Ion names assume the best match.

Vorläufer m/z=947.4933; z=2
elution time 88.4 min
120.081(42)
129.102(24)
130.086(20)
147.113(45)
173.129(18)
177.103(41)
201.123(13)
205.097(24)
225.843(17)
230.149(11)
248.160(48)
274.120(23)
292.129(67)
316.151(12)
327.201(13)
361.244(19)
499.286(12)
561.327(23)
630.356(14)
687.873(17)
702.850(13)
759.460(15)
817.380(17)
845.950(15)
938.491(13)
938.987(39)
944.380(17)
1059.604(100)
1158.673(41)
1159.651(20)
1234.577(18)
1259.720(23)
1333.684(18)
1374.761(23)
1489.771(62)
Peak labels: 147.113: y1+ +K; 248.160: y2+ +T; 361.244: y3+ +L; 561.327: y5+ +AE; 759.460: y7+ +VV; 1059.604: y10+ +GKD; 1158.673: y11+ +V; 1259.720: y12+ +T; 687.873: y13++ +D; 1489.771: y14+ +D; 205.097: b2+ +GF; 292.129: b3+ +S; 702.850: b14++; 129.102: y1-H2O+; 130.086: y1-NH3+; 230.149: y2-H2O+; 274.120: b3-H2O+; 817.380: b8-H2O+; 177.103: a2+; 938.491: precursor-H2O++; 938.987: precursor-NH3++; 173.129: int SI-CO; 201.123: int SI; 316.151: int SID; 120.081: Imm-F
Rank 1: GFSIDDTVGKDVVAELTK, firm, 99%
Backbone bonds with an ion: 13 of 17
Species: Solanum lycopersicum
Precursor neutral mass: 1892.972 Da

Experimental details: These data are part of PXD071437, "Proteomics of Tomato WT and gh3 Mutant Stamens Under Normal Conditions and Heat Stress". Sample origin: Solanum lycopersicum. Sample details: strain: Micro-Tom; material: stamens from 10 mm floral buds. Proteins were digested with trypsin. Source instrument: Q Exactive.